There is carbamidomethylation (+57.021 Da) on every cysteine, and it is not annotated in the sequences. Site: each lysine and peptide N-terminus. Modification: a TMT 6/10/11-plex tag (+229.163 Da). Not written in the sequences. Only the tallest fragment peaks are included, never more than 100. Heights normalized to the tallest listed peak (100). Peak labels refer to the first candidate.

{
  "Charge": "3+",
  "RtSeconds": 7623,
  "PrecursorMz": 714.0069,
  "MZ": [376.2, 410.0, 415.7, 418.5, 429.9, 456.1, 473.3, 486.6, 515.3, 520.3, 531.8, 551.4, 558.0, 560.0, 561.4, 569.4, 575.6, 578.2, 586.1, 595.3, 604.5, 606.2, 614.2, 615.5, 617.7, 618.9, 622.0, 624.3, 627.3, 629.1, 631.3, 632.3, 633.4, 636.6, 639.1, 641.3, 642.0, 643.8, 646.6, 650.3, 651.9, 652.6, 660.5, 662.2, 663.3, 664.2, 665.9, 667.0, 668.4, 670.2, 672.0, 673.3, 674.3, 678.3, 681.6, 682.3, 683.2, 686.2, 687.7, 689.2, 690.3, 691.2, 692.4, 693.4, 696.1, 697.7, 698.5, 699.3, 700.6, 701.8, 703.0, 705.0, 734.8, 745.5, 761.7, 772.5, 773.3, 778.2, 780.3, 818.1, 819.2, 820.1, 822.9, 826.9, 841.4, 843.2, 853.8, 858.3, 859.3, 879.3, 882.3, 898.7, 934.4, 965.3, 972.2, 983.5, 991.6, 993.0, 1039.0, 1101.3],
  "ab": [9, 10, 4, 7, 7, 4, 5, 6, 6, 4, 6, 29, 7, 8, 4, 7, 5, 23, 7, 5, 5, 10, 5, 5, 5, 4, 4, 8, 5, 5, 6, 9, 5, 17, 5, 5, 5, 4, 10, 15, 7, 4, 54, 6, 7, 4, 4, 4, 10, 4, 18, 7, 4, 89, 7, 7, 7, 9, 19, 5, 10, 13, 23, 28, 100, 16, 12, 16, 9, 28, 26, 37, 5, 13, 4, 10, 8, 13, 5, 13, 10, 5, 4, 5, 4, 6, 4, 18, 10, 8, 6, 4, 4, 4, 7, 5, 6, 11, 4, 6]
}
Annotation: 578.2 -> y4, 691.2 -> y5 +L, 778.2 -> y6 +S, 879.3 -> y7 +T, 632.3 -> b3 +LEC, 745.5 -> b4 +L, 858.3 -> b5 +L, 551.4 -> b7²⁺ +NE, 859.3 -> b5 iso1
Shortlist:
#1 LECLLNECTSLCENR	very likely, 90%
Mods: only the fixed ones; Matched intensity: 12%; Bonds covered: 8 of 14; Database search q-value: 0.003; Protein's organism: Homo sapiens; Order not shown by the fragments: L1-C3, N6-E7, C12-R15

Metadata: Sample: Homo sapiens. Conditions of this sample: run type: fraction series; material: hiPSC-derived pancreatic endocrine cells and adult pancreatic islets (mixed in TMT pool); extract: basic pH reversed-phase peptide fraction. Protease used: trypsin. The fragmentation method was CID, and the measurements were made on Orbitrap Fusion. Fragment m/z values are accurate only to about 0.5.